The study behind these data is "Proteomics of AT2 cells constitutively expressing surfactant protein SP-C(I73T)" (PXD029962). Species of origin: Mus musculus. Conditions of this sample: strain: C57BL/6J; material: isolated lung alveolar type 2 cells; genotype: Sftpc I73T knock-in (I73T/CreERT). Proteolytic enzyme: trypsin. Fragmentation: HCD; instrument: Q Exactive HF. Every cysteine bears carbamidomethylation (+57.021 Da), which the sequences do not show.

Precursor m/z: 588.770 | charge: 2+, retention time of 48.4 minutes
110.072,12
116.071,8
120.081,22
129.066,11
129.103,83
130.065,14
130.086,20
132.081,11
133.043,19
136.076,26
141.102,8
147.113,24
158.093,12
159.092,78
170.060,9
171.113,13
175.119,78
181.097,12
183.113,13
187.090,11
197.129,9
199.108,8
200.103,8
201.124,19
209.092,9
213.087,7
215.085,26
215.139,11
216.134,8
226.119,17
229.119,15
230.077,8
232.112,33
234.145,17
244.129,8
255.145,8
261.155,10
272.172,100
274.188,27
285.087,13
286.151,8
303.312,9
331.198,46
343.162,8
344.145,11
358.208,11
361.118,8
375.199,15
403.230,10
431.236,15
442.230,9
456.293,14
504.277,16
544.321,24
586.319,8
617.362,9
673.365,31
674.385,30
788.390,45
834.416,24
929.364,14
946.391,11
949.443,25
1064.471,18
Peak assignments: y1-NH3 at 158.09; imm(W) at 159.09; y1 at 175.12; y2-NH3 at 286.15; y3 at 431.24; y4 at 544.32; y5 at 673.37; y6 at 788.39
Peptide candidates:
- DSWDEIQQR	99%
Chemical formula: C49H73N15O19 | Calculated mass: 1175.5207 Da | Backbone bonds with an ion: 5 of 8 | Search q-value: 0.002 | Protein match: Brefeldin A-inhibited guanine nucleotide-exchange protein 2 (Arfgef2, A2A5R2) | Position in protein: 1684-1692 | Taxon: Mus musculus | Neutral mass: 1175.525 Da | Order not shown by the fragments: D1-W3
Probable co-eluting peptide: LDDCGLTEVR (2+), giving b2 at 229.12; y2 at 274.19; b3 at 344.15; y3 at 403.23; y4 at 504.28; y5 at 617.36; y6 at 674.39; y7 at 834.42; y8 at 949.44; y9 at 1064.47